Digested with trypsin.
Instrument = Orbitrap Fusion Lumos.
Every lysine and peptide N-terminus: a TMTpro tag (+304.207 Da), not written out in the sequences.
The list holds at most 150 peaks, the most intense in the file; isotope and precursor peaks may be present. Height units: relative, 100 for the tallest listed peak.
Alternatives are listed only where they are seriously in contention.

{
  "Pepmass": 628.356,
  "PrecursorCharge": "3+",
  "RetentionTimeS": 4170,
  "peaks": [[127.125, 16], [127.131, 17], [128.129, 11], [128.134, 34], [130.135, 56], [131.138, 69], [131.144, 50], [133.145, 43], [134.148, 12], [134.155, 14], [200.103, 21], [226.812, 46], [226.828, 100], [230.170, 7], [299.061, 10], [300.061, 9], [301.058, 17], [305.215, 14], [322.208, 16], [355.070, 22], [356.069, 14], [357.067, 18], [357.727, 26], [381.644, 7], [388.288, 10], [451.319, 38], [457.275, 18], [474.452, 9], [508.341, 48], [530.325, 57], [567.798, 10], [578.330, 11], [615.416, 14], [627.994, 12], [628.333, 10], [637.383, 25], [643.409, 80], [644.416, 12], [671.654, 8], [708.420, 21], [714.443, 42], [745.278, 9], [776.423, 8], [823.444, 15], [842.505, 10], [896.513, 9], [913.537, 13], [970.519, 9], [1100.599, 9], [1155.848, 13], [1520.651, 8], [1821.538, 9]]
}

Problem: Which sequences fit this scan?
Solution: GPAIAQAFDAEGK
Certainty: confident
Also possible: nothing close

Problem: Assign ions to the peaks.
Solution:
y1: 451.319
y2: 508.341
y3: 637.383
y4: 708.420
y5: 823.444
y6: 970.519
b3: 530.325
b4: 643.409
b5: 714.443
b6: 842.505
b7: 913.537
b7-17: 896.513
a4: 615.416
int AQ: 200.103
intact tag: 305.215
reporter ion: 127.125
reporter ion: 127.131
reporter ion: 128.129
reporter ion: 128.134
reporter ion: 130.135
reporter ion: 131.138
reporter ion: 131.144
reporter ion: 133.145
reporter ion: 134.148
reporter ion: 134.155
b4 13C: 644.416

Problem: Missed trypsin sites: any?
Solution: Missed cleavages: none.